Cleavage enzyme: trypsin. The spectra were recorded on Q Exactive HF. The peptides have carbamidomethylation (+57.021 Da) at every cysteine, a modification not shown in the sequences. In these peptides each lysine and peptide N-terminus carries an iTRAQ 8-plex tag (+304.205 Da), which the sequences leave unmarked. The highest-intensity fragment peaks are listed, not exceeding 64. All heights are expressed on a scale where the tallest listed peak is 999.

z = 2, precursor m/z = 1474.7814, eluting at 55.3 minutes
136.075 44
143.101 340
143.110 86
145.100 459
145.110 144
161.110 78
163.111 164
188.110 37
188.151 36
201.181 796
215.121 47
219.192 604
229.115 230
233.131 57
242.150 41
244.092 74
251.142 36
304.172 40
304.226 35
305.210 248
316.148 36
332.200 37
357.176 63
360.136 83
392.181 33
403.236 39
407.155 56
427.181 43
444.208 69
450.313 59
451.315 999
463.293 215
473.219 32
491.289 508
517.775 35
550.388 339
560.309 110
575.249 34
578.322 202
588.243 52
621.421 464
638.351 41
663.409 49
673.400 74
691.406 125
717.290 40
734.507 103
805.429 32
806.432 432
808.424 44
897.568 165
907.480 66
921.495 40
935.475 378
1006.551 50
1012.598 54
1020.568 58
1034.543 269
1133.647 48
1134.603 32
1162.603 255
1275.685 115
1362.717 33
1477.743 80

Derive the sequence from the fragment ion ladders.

Charge 2+ and m/z 1474.7814 put the neutral mass of the precursor at 2947.548 Da.

y fragments, read from the C-terminus, starting with one water and one proton (19.018):
y1 451.315: +432.297 = K(+304.21)
y2 550.388: +99.073 = V
y3 621.421: +71.033 = A
y4 734.507: +113.086 = L/I
y5 897.568: +163.061 = Y
y6 1012.598: +115.030 = D
From the last y ion up to MH+: 1935.96 = a gap, not read here

The b ladder begins at 1.007 (a proton) and is read from the N-terminus:
b1 491.289: +490.282 = W with the terminal +304.21
b2 578.322: +87.033 = S
b3 691.406: +113.084 = L/I
b4 806.432: +115.026 = D
b5 935.475: +129.043 = E
b6 1034.543: +99.068 = V
b7 1162.603: +128.060 = Q
b8 1275.685: +113.082 = L/I
b9 1362.717: +87.032 = S
b10 1477.743: +115.026 = D

From b 1477.743, y 1012.598 and the neutral mass: 459.22 = a gap, not read here

Reading, N- to C-terminus: WSLDEVQLSD[459.22 Da]DYLAVK (unresolved stretches are given as masses). I and L are not distinguished.

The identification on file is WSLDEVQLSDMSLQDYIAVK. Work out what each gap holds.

Gap 459.22 -> MSLQ (459.215)
Total: 2947.546 Da calculated, 2947.548 Da from the precursor.

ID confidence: 0.99
Marked peaks:
136.075 → imm Y
229.115 → int(LD)
242.150 → int(QL)
244.092 → int(QD)
305.210 → tag ion
316.148 → int(SLD)
357.176 → int(EVQ)
392.181 → int(DYI)
407.155 → int(QDY)
444.208 → int(QLSD)
451.315 → y1
463.293 → a1
491.289 → b1
550.388 → y2
560.309 → b2-H2O
578.322 → b2
621.421 → y3
663.409 → a3
673.400 → b3-H2O
691.406 → b3
734.507 → y4
806.432 → b4
897.568 → y5
907.480 → a5
935.475 → b5
1006.551 → a6
1012.598 → y6
1034.543 → b6
1134.603 → a7
1162.603 → b7
1275.685 → b8
1362.717 → b9
1477.743 → b10